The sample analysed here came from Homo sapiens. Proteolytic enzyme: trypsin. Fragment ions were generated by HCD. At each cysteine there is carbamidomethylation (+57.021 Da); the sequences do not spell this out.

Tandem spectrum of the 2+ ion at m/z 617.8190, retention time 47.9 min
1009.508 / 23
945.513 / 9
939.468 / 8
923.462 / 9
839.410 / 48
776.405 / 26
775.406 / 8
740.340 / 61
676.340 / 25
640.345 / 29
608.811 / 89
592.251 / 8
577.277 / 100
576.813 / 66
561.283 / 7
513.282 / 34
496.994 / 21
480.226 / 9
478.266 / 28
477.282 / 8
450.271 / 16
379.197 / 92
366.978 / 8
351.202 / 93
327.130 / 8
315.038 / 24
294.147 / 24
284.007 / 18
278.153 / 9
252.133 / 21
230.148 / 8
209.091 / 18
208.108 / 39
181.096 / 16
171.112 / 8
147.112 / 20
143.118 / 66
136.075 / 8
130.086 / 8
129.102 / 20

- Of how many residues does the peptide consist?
  The peptide is 10 residues long.

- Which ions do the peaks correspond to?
  - 147.112: y1 +K
- 294.147: y2 +M(ox)
- 480.226: y3 +W
- 577.277: y4 +P
- 740.340: y5 +Y
- 839.410: y6 +V
- 1009.508: y8 +AV
- 129.102: y1-H2O
- 130.086: y1-NH3
- 230.148: y2-CH4SO
- 513.282: y4-CH4SO
- 676.340: y5-CH4SO
- 775.406: y6-CH4SO
- 945.513: y8-CH4SO
- 208.108: b2-H2O
- 209.091: b2-NH3
- 379.197: b4-NH3
- 477.282: b5-H2O
- 478.266: b5-NH3
- 640.345: b6-H2O
- 608.811: precursor-H2O^2
- 143.118: int AV-CO
- 171.112: int AV
- 136.075: imm. Y

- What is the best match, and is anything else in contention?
  QPAVVYPWM(ox)K (prob. 99%)

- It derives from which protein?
  Homeobox protein Hox-D4 (HOXD4, P09016), residues 129 to 138.